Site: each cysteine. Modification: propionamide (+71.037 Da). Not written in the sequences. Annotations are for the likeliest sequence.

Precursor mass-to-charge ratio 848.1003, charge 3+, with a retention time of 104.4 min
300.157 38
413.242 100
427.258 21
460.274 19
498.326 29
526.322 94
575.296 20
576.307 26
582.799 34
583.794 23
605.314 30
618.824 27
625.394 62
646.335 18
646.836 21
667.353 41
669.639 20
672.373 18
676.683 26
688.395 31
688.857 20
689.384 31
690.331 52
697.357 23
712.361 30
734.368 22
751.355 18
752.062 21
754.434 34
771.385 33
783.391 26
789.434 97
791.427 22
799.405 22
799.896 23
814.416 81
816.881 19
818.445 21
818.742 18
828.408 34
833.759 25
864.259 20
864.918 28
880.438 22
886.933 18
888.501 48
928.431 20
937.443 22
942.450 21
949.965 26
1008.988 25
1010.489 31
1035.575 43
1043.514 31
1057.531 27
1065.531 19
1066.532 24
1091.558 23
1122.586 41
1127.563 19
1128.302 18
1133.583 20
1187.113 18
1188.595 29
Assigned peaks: y4 (460.274), y5 +D (575.296), y6 +L (688.395), y7 +T (789.434), y8 +V (888.501), y9 +F (1035.575), y10 +S (1122.586), y18++ (1008.988), y19++ +L (1065.531), b3 +AVE (300.157), b4 +L (413.242), b5 +L (526.322), b6 +V (625.394), y12-H2O++ (667.353), a5 (498.326)
Leading candidate: AVELLVELASLQTSFVTLDEAIK and an iron(III) ion in place of three protons (+52.911 Da), position not fixed by the fragments, 90%
From protein: V-type proton ATPase subunit D (ATP6V1D, Q9Y5K8) | Precursor neutral mass: 2541.279 Da

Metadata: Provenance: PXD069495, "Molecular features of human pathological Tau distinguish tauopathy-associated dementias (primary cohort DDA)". The sample was obtained from Homo sapiens. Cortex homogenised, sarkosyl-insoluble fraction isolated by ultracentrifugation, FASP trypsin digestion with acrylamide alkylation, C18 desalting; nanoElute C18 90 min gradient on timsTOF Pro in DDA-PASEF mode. Experimental condition: material: cerebral cortex; clinical group: chronic traumatic encephalopathy; extract: sarkosyl-insoluble fraction. Proteins were cut into peptides with trypsin. Which instrument? timsTOF Pro.